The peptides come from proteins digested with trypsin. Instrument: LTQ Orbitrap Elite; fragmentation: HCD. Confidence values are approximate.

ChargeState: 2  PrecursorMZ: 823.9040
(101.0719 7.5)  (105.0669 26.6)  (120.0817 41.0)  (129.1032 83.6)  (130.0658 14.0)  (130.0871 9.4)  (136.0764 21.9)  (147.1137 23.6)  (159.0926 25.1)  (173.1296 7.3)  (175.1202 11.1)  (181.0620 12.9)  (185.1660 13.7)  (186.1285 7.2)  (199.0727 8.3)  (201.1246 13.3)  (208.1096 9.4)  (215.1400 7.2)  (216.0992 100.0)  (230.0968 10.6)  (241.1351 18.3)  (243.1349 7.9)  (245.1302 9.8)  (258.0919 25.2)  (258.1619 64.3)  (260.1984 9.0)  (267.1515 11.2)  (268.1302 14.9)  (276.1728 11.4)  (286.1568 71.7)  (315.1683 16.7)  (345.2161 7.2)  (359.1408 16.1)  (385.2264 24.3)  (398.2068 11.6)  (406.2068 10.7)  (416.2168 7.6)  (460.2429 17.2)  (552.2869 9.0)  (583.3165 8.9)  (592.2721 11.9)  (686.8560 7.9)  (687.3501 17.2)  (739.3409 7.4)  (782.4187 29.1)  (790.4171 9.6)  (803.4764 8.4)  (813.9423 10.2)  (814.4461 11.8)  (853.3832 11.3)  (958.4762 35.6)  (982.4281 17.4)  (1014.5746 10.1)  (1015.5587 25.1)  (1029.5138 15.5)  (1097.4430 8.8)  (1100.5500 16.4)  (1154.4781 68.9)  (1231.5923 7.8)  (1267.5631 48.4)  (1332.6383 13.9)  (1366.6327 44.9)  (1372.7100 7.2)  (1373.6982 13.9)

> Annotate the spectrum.
b2 (216.0992); y1-H2O (129.1032); immonium F (120.0817); y8 (958.4762); y1 (147.1137); immonium Y (136.0764); b3 (315.1683); y10 (1100.5500); y9 (1029.5138); y12 (1332.6383); b4-H2O (398.2068); y1-NH3 (130.0871); y5 (583.3165); b2-NH3 (199.0727); y11 (1231.5923); b4 (416.2168); immonium Q (101.0719)

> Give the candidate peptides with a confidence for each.
SQVTMAAPFMSSYVK
Est. probability: 99%

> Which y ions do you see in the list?
y1, y5, y8, y9, y10, y11 and y12.

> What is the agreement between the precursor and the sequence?
Theoretical m/z 823.8995; mass error +5.5 ppm.

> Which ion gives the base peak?
At m/z 216.0992 the ion is b2, which denotes the first 2 residues (SQ), charge 1+.

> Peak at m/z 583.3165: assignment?
The ion observed at m/z 583.3165 is y5. It represents the last 5 residues (SSYVK), charge 1+.